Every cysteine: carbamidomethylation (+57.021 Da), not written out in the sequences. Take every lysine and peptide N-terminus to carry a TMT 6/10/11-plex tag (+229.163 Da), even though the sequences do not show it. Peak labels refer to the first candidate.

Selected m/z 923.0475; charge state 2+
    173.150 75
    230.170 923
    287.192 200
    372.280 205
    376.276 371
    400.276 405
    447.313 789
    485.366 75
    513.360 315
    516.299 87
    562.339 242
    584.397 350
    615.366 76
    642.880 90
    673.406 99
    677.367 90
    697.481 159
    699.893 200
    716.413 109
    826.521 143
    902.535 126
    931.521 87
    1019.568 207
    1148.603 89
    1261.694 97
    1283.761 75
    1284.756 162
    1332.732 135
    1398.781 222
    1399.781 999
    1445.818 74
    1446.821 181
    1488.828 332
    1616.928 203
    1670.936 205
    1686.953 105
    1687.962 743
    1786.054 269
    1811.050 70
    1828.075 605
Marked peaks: y1 +K at 376.276; y2 +A at 447.313; y3 +D at 562.339; y4 +D at 677.367; y7 +SVR at 1019.568; y8 +E at 1148.603; y9 +I at 1261.694; y10 +A at 1332.732; y11 +L at 1445.818; b1 +G at 287.192; b2 +L at 400.276; b3 +L at 513.360; b4 +A at 584.397; b5 +I at 697.481; b6 +E at 826.521; b10 at 1283.761; b11 +D at 1398.781; b11 2+ at 699.893; a2 at 372.280; a3 at 485.366; cleaved tag at 230.170
Best match: GLLAIESVRDDAK
Probability correct: 99%
Precursor mass error: +1.7 ppm | Intensity explained: 54% | Cleavages seen: 10 of 12 | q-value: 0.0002

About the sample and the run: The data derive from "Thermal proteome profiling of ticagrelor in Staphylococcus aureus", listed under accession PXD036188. Biological source: Staphylococcus aureus. Conditions of this sample: tmt mix: ticagrelor doses and temperatures (2D thermal proteome profiling). Digestion enzyme: trypsin. Mass spectrometer: Q Exactive.